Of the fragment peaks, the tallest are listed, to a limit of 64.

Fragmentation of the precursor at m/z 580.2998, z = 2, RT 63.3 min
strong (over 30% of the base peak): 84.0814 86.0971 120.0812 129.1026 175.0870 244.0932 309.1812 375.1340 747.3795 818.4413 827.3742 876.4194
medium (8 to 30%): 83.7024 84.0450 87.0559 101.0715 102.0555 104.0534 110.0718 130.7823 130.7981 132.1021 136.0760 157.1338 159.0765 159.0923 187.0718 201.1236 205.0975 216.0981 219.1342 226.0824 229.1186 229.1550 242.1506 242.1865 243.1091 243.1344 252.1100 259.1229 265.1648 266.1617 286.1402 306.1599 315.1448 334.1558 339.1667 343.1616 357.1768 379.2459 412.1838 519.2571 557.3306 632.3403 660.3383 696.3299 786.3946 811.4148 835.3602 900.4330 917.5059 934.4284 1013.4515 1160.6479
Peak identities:
| m/z | ion |
|---|---|
| 132.1021 | y1 +L |
| 266.1617 | b2 +KH |
| 379.2459 | b3 +L |
| 786.3946 | b6 +EFM |
| 900.4330 | b7 +N |
| 242.1506 | y2-H2O |
| 243.1344 | y2-NH3 |
| 357.1768 | y3-NH3 |
| 84.0450 | imm. E-H2O |
| 84.0814 | imm. K-NH3 |
| 86.0971 | imm. L/I |
| 87.0559 | imm. N |
| 101.0715 | imm. Q |
| 102.0555 | imm. E |
| 104.0534 | imm. M |
| 110.0718 | imm. H |
| 120.0812 | imm. F |
Assignment: KHLEFMNQL
Estimated confidence: 99%
Other contenders: none close
Molecular formula: C52H82N14O14S; Calculated mass: 1158.5856 Da; Precursor mass error: -0.4 ppm; Explained intensity: 30%; Bonds covered: 5 of 8; Protein match: Kinesin light chain 1 (KLC1, Q07866); Observed mass: 1158.585 Da; Residues whose order the peaks leave open: K1-H2, E4-M6

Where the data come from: Organism: Homo sapiens. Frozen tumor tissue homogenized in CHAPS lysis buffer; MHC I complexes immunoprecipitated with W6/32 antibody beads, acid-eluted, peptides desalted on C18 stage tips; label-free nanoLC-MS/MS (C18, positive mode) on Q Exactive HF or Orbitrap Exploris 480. Sample conditions: material: lung tumor tissue; clinical group: non-small cell lung carcinoma; extract: MHC class I immunoprecipitation (W6/32), eluted peptides. The spectra come from peptides that were not subjected to protease digestion.